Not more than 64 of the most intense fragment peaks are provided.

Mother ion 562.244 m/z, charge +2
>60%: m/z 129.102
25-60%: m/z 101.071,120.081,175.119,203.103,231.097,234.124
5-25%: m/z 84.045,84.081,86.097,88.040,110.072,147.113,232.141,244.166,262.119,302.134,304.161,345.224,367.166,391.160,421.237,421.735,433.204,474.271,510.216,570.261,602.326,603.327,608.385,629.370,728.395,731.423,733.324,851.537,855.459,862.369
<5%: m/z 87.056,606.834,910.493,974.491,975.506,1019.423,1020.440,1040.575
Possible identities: {"NFEYHEER": 0.99}
Mods: none; Chemical formula: C49H66N14O17; Theoretical neutral mass: 1122.4730 Da; Intensity explained: 36%; Bonds covered: 6 of 7; Protein: BCLAF1 and THRAP3 family member 3 (Bclaf3, A2AG58); Location: 22-29; Precursor neutral mass: 1122.473 Da; Residues the ladder does not order: N1-F2
Assignments: 84.045 = E-18 immonium, 87.056 = a1, 110.072 = H immonium, 120.081 = F immonium, 175.119 = y1, 234.124 = a2, 262.119 = b2, 304.161 = y2, 367.166 = y5^2, 391.160 = b3, 433.204 = y3, 570.261 = y4, 733.324 = y5, 862.369 = y6

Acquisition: The biological source of the sample is Mus musculus. Recorded for this sample: material: nuclear extract; extract: GFP-trap immunoprecipitate. Proteins were cut into peptides with trypsin. Mass spectrometer Q Exactive HF-X, fragmentation HCD.